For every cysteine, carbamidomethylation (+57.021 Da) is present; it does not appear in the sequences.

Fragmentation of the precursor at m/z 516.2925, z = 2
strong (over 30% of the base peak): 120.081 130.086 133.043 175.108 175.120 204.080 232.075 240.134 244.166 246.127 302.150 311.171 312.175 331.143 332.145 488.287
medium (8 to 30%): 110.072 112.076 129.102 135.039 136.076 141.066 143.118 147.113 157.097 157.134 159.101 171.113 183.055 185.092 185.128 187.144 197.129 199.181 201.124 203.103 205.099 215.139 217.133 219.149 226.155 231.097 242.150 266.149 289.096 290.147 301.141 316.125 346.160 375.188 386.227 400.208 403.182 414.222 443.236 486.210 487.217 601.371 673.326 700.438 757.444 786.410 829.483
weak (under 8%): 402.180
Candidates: {"TTEVLPFPK": "very high, 99%"}
Modifications: none
Chemical formula: C49H78N10O14
Calculated mass: 1030.5699 Da
Bonds covered: 6 of 8
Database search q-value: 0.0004
Order not shown by the fragments: P6-F7
Explained peaks:
imm(F) 120.08
y1-H2O 129.10
y1-NH3 130.09
y1 147.11
a2 175.11
b2-H2O 185.09
b2 203.10
y2-H2O 226.16
y2 244.17
b3 332.15
y4 488.29
y5 601.37
y6 700.44
y7 829.48

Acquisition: Organisms in this study: Spodoptera frugiperda and Trichoplusia ni. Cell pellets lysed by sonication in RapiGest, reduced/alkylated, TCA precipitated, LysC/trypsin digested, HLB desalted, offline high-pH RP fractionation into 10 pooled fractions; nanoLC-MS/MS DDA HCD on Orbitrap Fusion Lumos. The sample: strain: Sf21; material: cells; extract: tryptic peptides, high pH reversed-phase prefractionated; method: MaxQuant Andromeda peak list, HCD FTMS. The digest was prepared with trypsin. Where isotope peaks gave a fragment's charge, it was converted to its singly charged m/z.